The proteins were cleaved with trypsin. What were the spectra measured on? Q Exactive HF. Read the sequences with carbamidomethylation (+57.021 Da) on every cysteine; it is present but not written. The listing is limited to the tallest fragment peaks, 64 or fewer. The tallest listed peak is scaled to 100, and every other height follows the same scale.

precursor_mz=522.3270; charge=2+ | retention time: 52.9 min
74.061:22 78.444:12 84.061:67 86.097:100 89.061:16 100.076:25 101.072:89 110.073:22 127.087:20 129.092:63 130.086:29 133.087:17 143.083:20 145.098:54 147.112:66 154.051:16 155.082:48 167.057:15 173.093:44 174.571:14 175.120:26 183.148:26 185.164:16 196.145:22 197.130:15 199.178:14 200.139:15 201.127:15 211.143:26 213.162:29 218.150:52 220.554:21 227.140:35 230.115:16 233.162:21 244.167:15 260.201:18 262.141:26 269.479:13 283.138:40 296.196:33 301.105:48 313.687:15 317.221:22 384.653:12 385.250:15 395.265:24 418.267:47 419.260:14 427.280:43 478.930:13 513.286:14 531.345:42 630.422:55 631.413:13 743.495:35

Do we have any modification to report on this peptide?
None to report.

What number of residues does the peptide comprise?
The peptide has 10 residues.

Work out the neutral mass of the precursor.
1042.639 Da; that is (m/z − 1.00728) times 2.

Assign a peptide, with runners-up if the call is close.
ATQIVLTVAK - 99%

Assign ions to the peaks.
74.06 is immonium T, 86.10 is immonium L/I, 101.07 is immonium Q, 130.09 is y1-NH3, 145.10 is a2, 147.11 is y1, 155.08 is b2-H2O, 173.09 is b2, 185.16 is internal IV-CO, 200.14 is y2-H2O, 201.13 is y2-NH3, 213.16 is internal IV, 218.15 is y2, 230.12 is internal TQ, 283.14 is b3-H2O, 317.22 is y3, 418.27 is y4, 427.28 is y8-H2O++, 531.35 is y5, 630.42 is y6, 743.50 is y7

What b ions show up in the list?
b2.